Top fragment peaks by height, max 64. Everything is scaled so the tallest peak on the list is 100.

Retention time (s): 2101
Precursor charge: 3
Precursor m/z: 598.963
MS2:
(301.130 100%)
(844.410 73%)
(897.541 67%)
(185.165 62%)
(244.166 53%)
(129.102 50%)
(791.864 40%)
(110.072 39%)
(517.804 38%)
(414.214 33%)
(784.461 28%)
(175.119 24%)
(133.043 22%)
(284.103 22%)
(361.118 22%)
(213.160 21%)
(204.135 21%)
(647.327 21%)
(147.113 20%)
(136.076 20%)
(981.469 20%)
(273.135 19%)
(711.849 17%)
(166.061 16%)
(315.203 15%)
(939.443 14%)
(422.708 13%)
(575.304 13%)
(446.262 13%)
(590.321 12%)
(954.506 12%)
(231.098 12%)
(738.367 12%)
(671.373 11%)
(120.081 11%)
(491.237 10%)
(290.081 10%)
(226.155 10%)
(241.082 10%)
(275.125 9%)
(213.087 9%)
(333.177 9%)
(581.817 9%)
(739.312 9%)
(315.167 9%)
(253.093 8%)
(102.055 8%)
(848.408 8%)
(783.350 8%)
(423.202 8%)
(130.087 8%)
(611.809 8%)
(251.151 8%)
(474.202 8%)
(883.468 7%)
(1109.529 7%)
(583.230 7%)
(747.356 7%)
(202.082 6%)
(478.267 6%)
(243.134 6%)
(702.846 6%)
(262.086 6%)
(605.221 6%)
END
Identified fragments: y1+ 175.119, y6+ 747.356, y7+ 844.410, y7++ 422.708, y8+ 981.469, y8++ 491.237, y9+ 1109.529, y10++ 611.809, y11++ 647.327, y12++ 711.849, y13++ 791.864, y14++ 848.408, b2+ 213.160, y12-H2O++ 702.846, y13-NH3++ 783.350, a2+ 185.165, int(C[Carbamidomethyl]EA) 361.118, int(LC[Carbamidomethyl]EA) 474.202, imm(E) 102.055, imm(H) 110.072, imm(C(cam)) 133.043
Proposed sequence: VLC[Carbamidomethyl]EALQHPGC[Carbamidomethyl]NIQR, probability 0.99
Modified residues: carbamidomethylation on C3 and carbamidomethylation on C11; Elemental formula: C74H123N25O23S2; Monoisotopic mass: 1793.8665 Da; Intensity explained: 37%; Backbone bonds with an ion: 10 of 14; Protein: NACHT, LRR and PYD domains-containing protein 3 (Nlrp3, Q8R4B8)

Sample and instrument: The sample derives from Mus musculus. The sample: strain: T. gondii ME49 expressing GFP and luciferase; material: bone marrow-derived dendritic cells; treatment: Toxoplasma gondii infection; time: 2 h post-infection. Peptides were generated by digestion with trypsin. Instrument: Q Exactive HF (fragmentation by HCD).